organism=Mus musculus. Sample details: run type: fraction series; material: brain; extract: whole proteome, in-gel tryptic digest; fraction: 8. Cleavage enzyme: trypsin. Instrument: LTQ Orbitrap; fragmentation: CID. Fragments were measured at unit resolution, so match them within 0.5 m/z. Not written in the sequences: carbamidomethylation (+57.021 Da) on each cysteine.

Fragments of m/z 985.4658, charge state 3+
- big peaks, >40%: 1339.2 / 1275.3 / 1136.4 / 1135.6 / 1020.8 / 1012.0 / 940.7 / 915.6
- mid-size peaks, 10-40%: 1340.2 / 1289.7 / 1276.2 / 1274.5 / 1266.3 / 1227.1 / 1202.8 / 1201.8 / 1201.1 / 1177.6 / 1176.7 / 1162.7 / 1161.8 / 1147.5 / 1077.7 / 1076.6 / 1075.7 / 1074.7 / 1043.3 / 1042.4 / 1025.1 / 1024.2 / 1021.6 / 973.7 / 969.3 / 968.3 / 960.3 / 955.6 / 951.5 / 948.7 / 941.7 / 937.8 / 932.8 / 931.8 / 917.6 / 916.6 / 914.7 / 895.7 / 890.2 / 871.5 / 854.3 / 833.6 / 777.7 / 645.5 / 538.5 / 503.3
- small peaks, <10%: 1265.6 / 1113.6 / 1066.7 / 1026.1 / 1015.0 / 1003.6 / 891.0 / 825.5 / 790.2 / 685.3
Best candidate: NYEFMWNPHLGYILTCPSN(deam)LGTGLR
P(correct): 85%
Other possibilities: something else - 15%
Formula: C134H196N34O38S2 | Calculated monoisotopic mass: 2953.3891 Da | Matched intensity: 45% | Bonds covered: 9 of 24 | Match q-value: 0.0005 | From protein: Creatine kinase B-type (Ckb, Q04447) | Observed mass: 2953.376 Da
Interpreted peaks: y5 = 503.3, y10^2 = 538.5, y12^2 = 645.5, b5 = 685.3, b13^2 = 833.6, b6-NH3 = 854.3, b6 = 871.5, b14^2 = 890.2, y9 = 915.6, y9 M+1 = 916.6, b15^2 = 940.7, b16^2 = 1020.8, y19^2 = 1042.4, y10 = 1075.7, y10 M+1 = 1076.6, y20^2 = 1135.6, y11 = 1176.7, y11 M+1 = 1177.6, y21^2 = 1201.1, y12 = 1289.7, y23^2 = 1339.2